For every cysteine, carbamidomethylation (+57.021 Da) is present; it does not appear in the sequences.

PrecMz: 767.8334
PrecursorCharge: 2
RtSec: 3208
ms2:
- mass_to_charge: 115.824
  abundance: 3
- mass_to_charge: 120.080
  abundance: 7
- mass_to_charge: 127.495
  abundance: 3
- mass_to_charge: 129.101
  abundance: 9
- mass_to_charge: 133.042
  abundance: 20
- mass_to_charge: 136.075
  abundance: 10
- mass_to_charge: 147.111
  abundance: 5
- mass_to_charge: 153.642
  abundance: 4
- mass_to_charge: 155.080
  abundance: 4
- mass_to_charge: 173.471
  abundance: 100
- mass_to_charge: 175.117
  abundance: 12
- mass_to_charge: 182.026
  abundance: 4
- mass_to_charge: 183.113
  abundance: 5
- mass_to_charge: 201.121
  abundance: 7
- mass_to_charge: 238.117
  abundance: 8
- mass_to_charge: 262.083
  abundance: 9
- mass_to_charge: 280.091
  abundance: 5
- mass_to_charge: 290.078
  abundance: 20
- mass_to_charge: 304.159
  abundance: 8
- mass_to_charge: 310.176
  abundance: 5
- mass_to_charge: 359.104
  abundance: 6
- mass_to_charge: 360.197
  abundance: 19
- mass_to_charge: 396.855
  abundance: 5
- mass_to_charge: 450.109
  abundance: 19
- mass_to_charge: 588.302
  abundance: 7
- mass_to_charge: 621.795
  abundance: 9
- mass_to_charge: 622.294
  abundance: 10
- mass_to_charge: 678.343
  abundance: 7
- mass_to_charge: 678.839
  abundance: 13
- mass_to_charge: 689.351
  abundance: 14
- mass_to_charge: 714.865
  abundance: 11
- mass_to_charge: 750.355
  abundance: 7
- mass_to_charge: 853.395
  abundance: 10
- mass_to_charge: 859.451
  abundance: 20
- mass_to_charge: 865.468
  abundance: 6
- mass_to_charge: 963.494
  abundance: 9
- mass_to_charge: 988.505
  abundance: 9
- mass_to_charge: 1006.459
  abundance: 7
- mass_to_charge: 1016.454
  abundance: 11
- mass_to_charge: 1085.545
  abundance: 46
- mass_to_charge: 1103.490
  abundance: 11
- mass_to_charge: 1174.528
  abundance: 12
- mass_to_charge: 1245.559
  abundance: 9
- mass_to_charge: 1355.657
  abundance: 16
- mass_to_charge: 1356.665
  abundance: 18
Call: CECPEGLTLDGAGR, probability 0.99
Modified residues: only the fixed ones
Formula: C60H99N19O24S2
Precursor error: -1.9 ppm
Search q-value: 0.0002
Taxon: Labeo rohita
Observed mass: 1533.652 Da
Order not shown by the fragments: C1-E2, G6-L7, L9-D10, G11-G13
Peaks accounted for:
ion	m/z
y1	175.117
y4	360.197
y6	588.302
y7	689.351
y9	859.451
y10	988.505
y11	1085.545
y12	1245.559
b2	290.078
b3	450.109
a1	133.042
a2	262.083

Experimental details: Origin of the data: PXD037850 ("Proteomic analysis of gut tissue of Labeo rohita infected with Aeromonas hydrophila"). Sample species: Labeo rohita. The sample: material: intestine tissue; treatment: vehicle (PBS injection); time: 48 hours post infection. Digested with trypsin. Data were collected with HCD fragmentation on Orbitrap Fusion.